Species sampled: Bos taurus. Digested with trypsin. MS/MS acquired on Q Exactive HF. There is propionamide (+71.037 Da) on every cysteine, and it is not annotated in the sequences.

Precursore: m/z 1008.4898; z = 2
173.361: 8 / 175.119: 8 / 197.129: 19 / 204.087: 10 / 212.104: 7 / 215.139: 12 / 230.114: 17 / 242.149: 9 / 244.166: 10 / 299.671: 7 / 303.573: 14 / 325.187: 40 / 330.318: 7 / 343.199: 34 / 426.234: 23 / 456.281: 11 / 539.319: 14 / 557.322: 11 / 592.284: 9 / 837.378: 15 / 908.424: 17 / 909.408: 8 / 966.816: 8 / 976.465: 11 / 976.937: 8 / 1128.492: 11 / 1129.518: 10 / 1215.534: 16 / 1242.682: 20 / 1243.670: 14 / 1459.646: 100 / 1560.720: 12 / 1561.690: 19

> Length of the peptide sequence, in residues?
Residues: 19.

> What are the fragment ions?
y(5) at 592.28 | y(8) at 837.38 | y(9) at 908.42 | y(11) at 1128.49 | y(12) at 1215.53 | y(14) at 1459.65 | y(15) at 1560.72 | b(2) at 215.14 | b(3) at 343.20 | b(4) at 456.28 | b(5) at 557.32 | b(2)-H2O at 197.13 | b(3)-H2O at 325.19 | b(5)-H2O at 539.32 | internal TQ-H2O at 212.10 | internal TQ at 230.11 | internal QL at 242.15

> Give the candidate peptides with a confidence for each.
ITQLTPFSGYAGGMSQTEK, probability 99%